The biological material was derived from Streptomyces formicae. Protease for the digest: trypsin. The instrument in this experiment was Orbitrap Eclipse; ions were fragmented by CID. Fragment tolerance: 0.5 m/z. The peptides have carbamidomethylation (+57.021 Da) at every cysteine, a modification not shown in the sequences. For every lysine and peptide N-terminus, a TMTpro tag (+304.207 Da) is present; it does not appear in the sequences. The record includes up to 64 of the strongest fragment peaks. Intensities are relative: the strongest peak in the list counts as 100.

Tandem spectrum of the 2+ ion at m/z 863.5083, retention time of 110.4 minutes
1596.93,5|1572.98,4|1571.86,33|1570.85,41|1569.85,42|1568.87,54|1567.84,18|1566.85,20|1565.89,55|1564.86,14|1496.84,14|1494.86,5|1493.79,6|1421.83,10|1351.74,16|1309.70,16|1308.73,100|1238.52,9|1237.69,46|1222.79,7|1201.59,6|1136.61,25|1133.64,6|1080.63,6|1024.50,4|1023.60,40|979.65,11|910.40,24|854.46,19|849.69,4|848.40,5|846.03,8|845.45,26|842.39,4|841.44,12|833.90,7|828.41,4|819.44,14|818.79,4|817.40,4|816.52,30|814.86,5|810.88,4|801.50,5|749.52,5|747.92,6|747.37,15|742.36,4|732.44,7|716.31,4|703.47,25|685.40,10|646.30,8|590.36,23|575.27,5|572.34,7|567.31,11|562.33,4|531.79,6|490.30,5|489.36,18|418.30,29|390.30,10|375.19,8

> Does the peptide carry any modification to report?
None.

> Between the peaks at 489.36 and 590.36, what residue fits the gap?
The interval measures 101.00 and matches threonine (T), residue mass 101.05.

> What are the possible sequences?
* LATILYTAAESLR: secure

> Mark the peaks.
mz,ion
375.19,y(3)
390.30,a(1)
418.30,b(1)
489.36,b(2)
490.30,b(2) M+1
562.33,a(3)
572.34,b(3)-H2O
575.27,y(5)
590.36,b(3)
646.30,y(6)
685.40,b(4)-H2O
703.47,b(4)
747.37,y(7)
816.52,b(5)
817.40,b(5) M+1
854.46,precursor-H2O^2+
910.40,y(8)
979.65,b(6)
1023.60,y(9)
1024.50,y(9) M+1
1080.63,b(7)
1133.64,b(8)-H2O
1136.61,y(10)
1222.79,b(9)
1237.69,y(11)
1238.52,y(11) M+1
1308.73,y(12)
1309.70,y(12) M+1
1351.74,b(10)
1421.83,b(11)-NH3

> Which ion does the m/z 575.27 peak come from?
The peak at m/z 575.27 is the ion y(5), which here means the last 5 residues (AESLR), charge 1+.

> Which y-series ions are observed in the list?
y3, y5, y6, y7, y8, y9, y10, y11 and y12.